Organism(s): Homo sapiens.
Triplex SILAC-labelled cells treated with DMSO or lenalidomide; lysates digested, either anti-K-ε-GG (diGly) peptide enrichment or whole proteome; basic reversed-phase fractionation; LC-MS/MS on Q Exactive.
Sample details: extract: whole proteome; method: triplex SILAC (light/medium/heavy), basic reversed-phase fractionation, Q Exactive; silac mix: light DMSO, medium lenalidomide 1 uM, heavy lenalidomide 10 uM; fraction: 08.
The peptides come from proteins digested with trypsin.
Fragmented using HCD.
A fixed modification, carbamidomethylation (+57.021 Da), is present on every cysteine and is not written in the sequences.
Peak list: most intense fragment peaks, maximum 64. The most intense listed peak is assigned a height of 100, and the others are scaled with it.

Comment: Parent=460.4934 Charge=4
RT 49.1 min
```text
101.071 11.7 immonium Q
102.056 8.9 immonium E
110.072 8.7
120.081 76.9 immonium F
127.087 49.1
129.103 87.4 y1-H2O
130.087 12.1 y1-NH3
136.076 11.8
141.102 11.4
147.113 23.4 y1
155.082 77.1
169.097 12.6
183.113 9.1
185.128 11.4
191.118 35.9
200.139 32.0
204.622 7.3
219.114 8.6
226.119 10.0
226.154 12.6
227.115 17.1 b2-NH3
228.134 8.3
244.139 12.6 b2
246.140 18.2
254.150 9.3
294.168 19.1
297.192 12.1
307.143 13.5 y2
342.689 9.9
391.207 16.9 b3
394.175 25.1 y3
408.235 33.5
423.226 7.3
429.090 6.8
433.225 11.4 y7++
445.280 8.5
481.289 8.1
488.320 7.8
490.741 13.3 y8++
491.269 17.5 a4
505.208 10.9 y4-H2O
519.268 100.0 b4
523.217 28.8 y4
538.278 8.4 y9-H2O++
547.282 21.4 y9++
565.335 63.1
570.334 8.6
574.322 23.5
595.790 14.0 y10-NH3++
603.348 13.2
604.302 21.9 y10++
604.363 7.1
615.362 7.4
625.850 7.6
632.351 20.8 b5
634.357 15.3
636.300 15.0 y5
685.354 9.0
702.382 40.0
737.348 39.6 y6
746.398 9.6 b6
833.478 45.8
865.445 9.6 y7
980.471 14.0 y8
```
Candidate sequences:
  SRFQLNLDKTIESCK (99%)
Modifications: only the fixed ones | Organism: Homo sapiens | Observed mass: 1837.944 Da | Order not fixed by the main ion series: S1-R2